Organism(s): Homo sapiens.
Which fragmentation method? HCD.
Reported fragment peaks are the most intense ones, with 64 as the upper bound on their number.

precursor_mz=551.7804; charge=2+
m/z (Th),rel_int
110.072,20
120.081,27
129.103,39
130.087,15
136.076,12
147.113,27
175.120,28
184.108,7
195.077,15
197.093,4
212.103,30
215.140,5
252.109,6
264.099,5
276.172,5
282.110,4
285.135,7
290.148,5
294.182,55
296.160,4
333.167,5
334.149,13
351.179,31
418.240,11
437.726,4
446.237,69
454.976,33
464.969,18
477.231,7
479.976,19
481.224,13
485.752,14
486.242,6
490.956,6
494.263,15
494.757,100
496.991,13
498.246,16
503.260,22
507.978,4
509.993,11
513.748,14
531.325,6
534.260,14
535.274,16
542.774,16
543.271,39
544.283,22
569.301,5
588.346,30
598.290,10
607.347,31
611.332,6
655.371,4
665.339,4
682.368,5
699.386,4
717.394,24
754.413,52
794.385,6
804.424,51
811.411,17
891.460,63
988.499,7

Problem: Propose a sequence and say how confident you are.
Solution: NPSSEGLKDR
ID confidence: almost certain

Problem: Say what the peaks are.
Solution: y1 (175.12), a2 (184.11), b2-NH3 (195.08), b2 (212.10), b3-NH3 (282.11), y2 (290.15), y3 (418.24), y8++ (446.24), y9-H2O++ (485.75), y9-NH3++ (486.24), y9++ (494.76), y4 (531.33), prec-H2O++ (542.77), prec-NH3++ (543.27), y5 (588.35), y6-H2O (699.39), y6 (717.39), y7 (804.42), y8 (891.46), y9 (988.50)

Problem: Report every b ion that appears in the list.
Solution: b2.

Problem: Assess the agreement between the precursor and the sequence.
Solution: The error is +4.3 ppm, given a calculated m/z of 551.7780.